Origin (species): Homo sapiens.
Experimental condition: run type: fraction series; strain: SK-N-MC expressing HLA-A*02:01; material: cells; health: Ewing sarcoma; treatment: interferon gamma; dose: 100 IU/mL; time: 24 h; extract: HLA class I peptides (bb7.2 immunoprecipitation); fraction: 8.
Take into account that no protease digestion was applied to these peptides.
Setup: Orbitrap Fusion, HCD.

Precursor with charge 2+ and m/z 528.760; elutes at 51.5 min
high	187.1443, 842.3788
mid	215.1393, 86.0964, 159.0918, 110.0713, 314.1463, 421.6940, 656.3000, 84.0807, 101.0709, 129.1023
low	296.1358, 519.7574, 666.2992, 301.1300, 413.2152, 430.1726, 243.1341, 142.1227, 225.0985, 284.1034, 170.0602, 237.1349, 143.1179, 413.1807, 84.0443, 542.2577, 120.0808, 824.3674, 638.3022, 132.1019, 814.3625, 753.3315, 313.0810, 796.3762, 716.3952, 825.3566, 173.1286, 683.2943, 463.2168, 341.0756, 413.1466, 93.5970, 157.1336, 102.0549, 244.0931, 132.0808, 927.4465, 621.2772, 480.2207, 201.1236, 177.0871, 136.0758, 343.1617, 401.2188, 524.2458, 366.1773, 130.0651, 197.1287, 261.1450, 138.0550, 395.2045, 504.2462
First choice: TIWNEVHSA (confidence 99%)
Modifications: none
Elemental formula: C47H69N13O15
Calculated mass: 1055.5036 Da
Matched intensity: 76%
Backbone bonds with an ion: 6 of 8
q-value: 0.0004
Source protein: Histone deacetylase 4 (HDAC4, P56524)
Residues: 760-768
Order not shown by the fragments: T1-I2, S8-A9
Marked peaks: 187.14 (a2+), 842.38 (y7+), 215.14 (b2+), 86.10 (imm L/I), 159.09 (imm W), 110.07 (imm H), 314.15 (y3+), 421.69 (y7++), 656.30 (y6+), 296.14 (y3-H2O+), 519.76 (precursor-H2O++), 301.13 (internal-WN), 413.22 (y4+), 430.17 (internal-WNE), 225.10 (internal-HS), 237.13 (internal-VH), 413.18 (y7-NH3++), 84.04 (imm E-H2O), 542.26 (y5+), 824.37 (y7-H2O+), 825.36 (y7-NH3+), 102.05 (imm E), 244.09 (internal-NE), 480.22 (internal-NEVH), 177.09 (y2+), 343.16 (internal-NEV), 401.22 (b3+), 524.25 (y5-H2O+), 366.18 (internal-EVH), 197.13 (b2-H2O+), 395.20 (y4-H2O+)